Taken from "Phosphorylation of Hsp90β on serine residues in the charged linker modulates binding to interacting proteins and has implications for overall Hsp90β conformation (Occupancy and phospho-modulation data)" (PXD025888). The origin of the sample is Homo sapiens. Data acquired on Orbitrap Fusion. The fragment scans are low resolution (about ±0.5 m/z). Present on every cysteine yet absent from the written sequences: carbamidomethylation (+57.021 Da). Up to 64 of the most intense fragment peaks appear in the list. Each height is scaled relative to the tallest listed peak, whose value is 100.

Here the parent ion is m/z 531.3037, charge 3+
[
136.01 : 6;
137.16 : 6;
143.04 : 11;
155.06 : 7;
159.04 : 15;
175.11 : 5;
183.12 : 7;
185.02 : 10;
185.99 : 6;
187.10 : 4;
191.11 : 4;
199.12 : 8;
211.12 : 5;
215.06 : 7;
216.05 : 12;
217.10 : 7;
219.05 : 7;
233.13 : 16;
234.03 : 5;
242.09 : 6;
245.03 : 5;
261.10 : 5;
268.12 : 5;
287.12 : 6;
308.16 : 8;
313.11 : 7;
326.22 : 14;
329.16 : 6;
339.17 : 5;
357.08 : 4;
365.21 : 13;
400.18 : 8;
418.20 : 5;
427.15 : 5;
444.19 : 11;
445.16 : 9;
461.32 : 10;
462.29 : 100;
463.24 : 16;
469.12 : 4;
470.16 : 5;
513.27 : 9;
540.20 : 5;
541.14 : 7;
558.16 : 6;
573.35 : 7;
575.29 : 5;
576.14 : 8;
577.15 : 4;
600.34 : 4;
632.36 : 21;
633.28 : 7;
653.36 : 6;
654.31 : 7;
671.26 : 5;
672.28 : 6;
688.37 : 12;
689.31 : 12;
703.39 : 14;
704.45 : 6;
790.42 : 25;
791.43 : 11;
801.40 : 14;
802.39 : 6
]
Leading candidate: ASTNAMLISAGLPPLK[+8.0142], almost certain, 99%
Modified residues: a heavy SILAC label on K16
Formula: C64[13C]6H122N16[15N]2O21S
Calculated monoisotopic mass: 1590.8895 Da
Backbone bonds with an ion: 10 of 15
Residues the ladder does not order: A1-S2, T3-M6
Annotation: 155.06: y1 | 268.12: y2 | 365.21: y3 | 462.29: y4 | 575.29: y5 | 632.36: y6 | 703.39: y7 | 790.42: y8 | 159.04: b2 | 576.14: b6 | 242.09: b3-18 | 357.08: b4-17 | 427.15: b5-18 | 558.16: b6-18 | 671.26: b7-18 | 672.28: b7-17 | 444.19: y4-18 or y9-17^2 | 463.24: y4 M+1 | 633.28: y6 M+1 | 704.45: y7 M+1 | 791.43: y8 M+1